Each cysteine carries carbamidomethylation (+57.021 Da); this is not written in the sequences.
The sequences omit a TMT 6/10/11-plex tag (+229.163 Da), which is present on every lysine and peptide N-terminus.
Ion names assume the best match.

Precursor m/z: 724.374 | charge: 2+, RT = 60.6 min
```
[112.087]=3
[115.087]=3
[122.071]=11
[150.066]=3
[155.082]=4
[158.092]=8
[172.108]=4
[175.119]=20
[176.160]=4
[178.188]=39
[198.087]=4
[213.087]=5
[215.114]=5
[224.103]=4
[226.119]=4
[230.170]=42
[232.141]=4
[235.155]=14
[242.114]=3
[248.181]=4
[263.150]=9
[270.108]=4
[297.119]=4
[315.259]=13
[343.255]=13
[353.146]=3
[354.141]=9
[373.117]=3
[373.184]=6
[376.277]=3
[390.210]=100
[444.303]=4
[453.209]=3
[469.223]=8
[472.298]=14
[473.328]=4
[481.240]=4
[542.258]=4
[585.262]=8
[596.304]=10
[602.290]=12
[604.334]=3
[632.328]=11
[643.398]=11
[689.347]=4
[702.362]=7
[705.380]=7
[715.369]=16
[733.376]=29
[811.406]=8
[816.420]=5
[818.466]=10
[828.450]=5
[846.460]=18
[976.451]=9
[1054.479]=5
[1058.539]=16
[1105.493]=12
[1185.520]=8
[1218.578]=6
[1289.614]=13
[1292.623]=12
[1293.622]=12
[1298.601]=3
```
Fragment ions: 175.119 = y1 +R, 232.141 = y2 +G, 390.210 = y4 +GT, 602.290 = y6 +PD, 715.369 = y7 +L, 816.420 = y8 +T, 976.451 = y9 +C, 1105.493 = y10 +E, 343.255 = b1 +L, 472.298 = b2 +E, 632.328 = b3 +C, 733.376 = b4 +T, 846.460 = b5 +L, 1058.539 = b7 +PD, 158.092 = y1-NH3, 215.114 = y2-NH3, 373.184 = y4-NH3, 585.262 = y6-NH3, 828.450 = b5-H2O, 315.259 = a1, 444.303 = a2, 604.334 = a3, 705.380 = a4, 818.466 = a5, 213.087 = int. PD, 270.108 = int. PDG, 112.087 = R-NH3 immonium, 230.170 = intact tag
Putative peptide: LECTLPDGTGR
Chance of being right: 0.99
Calculated monoisotopic mass: 1446.7340 Da
Matched intensity: 61%
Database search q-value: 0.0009
Residues the ladder does not order: P6-D7, G8-T9

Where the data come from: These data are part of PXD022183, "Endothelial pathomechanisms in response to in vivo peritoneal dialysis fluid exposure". Sampled organism(s): Homo sapiens. Proteolysis: trypsin. Acquired on Q Exactive with HCD.